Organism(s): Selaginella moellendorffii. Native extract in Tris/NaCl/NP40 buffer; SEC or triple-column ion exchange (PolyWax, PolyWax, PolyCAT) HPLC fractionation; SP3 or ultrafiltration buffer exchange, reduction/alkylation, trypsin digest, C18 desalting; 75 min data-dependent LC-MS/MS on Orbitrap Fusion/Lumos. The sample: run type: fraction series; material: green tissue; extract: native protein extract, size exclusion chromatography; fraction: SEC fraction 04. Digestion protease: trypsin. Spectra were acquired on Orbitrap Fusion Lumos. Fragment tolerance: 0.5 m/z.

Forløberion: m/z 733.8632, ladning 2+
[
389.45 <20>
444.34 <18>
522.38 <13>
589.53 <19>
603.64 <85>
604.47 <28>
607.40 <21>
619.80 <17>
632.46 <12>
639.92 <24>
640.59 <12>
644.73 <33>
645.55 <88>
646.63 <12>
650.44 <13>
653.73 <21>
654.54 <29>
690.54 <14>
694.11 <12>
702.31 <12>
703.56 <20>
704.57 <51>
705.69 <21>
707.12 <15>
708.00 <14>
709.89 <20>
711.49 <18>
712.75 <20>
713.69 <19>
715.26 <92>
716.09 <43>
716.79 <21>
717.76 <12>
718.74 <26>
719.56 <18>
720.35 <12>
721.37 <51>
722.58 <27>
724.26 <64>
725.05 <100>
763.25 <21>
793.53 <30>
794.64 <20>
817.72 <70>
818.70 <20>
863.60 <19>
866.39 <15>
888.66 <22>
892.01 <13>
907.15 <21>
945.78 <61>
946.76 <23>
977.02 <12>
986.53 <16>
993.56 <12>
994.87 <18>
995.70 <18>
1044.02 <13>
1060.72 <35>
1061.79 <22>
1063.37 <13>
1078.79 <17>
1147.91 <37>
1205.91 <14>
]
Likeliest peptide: TSMSDGALDTVITR
ID confidence: 99%
Modifications: none | Elemental formula: C59H103N17O24S | Calculated mass: 1465.7083 Da | Precursor mass error: +2.4 ppm | Explained intensity: 32% | Bond coverage: 8 of 13 | Order not shown by the fragments: T1-M3, T10-V11, I12-R14
What each peak is: 389.45 (y3+), 522.38 (b5+), 589.53 (y5+), 632.46 (b7-H2O+), 650.44 (b7+), 704.57 (y6+), 705.69 (y6+ M+1), 725.05 (prec-H2O++), 817.72 (y7+), 818.70 (y7+ M+1), 888.66 (y8+), 945.78 (y9+), 946.76 (y9+ M+1), 1060.72 (y10+), 1061.79 (y10+ M+1), 1078.79 (b11+), 1147.91 (y11+)